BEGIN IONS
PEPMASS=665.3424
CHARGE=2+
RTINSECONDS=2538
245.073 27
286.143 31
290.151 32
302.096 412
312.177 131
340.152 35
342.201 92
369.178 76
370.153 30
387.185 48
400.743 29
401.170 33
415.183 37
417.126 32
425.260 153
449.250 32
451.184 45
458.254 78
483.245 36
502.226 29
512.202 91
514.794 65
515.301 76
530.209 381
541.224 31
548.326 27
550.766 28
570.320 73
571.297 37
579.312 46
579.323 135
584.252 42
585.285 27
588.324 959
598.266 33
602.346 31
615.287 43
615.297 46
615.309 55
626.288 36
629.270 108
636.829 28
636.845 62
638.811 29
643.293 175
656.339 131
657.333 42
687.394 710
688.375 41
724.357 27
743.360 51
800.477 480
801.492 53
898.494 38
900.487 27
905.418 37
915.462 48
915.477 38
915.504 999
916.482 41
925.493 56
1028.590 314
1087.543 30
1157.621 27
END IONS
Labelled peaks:
312.177,y2 +HR
425.260,y3 +L
588.324,y4 +Y
687.394,y5 +V
800.477,y6 +L
400.743,y6++
915.504,y7 +D
458.254,y7++
1028.590,y8 +I
514.794,y8++
1157.621,y9 +E
579.323,y9++
636.829,y10++ +D
302.096,b3 +GDE
415.183,b4 +I
530.209,b5 +D
643.293,b6 +L
905.418,b8 +VY
571.297,y4-NH3
449.250,y7-H2O++
570.320,y9-H2O++
512.202,b5-H2O
724.357,b7-H2O
387.185,a4
615.297,a6
656.339,precursor-H2O++
342.201,internal IDL
Assignment: GDEIDLVYLHR (0.99)
Modifications: none
Precursor error: -1.7 ppm
Explained intensity: 79%
Bonds covered: 9 of 10
Source protein: Peptidase S8/S53 domain-containing protein (NEF87_001474, A0ABY6HNV3)
Residues: 1647-1657
Taxon: Candidatus Lokiarchaeum
Neutral mass: 1328.670 Da

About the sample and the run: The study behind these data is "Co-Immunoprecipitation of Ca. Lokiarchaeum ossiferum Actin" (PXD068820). The analysed material came from Candidatus Lokiarchaeum ossiferum. Experimental condition: material: formaldehyde-crosslinked cell lysate; treatment: anti-Lokiactin antibody pull-down; extract: immunoprecipitation, on-bead digest. Enzyme: trypsin. Instrument for these spectra: timsTOF HT.